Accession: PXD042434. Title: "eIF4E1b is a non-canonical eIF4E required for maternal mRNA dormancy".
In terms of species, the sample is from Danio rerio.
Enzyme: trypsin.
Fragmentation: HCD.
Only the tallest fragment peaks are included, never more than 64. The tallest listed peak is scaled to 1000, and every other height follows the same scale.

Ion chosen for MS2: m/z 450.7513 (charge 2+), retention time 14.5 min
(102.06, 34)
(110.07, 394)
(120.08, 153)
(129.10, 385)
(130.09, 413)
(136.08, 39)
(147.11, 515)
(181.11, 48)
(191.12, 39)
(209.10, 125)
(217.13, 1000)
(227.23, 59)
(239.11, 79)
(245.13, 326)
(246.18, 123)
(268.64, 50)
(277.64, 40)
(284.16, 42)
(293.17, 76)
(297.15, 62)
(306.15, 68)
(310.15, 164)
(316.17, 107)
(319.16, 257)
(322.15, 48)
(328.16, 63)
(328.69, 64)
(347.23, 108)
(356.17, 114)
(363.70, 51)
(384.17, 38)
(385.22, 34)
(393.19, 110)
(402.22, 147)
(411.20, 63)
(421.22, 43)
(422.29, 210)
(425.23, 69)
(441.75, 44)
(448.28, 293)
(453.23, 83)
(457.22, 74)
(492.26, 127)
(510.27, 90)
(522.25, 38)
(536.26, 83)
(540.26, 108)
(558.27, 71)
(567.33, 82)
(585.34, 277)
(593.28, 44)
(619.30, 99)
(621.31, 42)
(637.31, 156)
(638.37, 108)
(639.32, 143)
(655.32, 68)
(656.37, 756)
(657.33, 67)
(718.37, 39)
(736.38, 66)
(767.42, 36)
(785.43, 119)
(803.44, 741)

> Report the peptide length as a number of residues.
The peptide is 8 residues long.

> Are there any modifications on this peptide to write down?
No, there is none to report.

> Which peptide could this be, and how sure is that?
PFAHTTVK
Confidence in the match: 99%

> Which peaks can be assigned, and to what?
y1 at 147.11, y2 at 246.18, y3 at 347.23, y4 at 448.28, y5 at 585.34, y5²⁺ at 293.17, y6 at 656.37, y6²⁺ at 328.69, y7 at 803.44, y7²⁺ at 402.22, b2 at 245.13, b3 at 316.17, b4 at 453.23, b5²⁺ at 277.64, b6 at 655.32, b6²⁺ at 328.16, y1-H2O at 129.10, y1-NH3 at 130.09, y5-H2O at 567.33, y6-H2O at 638.37, y7-H2O at 785.43, b5-H2O at 536.26, b5-H2O²⁺ at 268.64, b6-H2O at 637.31, b6-H2O²⁺ at 319.16, b7-H2O at 736.38, a2 at 217.13, a4 at 425.23, precursor-H2O²⁺ at 441.75, int(AH-CO) at 181.11, int(AH) at 209.10, int(HT) at 239.11, int(AHT) at 310.15, int(FAH) at 356.17, int(AHTT) at 411.20, int(FAHT) at 457.22, imm. H at 110.07, imm. F at 120.08

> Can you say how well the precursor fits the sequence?
Theory gives m/z 450.7505; the error is then +1.7 ppm.

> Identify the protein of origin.
Heterogeneous nuclear ribonucleoprotein A1 (hnrnpa1b, Q803K3), residues 117 to 124.

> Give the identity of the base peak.
m/z 217.13 represents a2, namely the first 2 residues (PF), charge 1+, minus CO.

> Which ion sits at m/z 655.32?
You are looking at b6 at m/z 655.32, which corresponds to the first 6 residues (PFAHTT), charge 1+.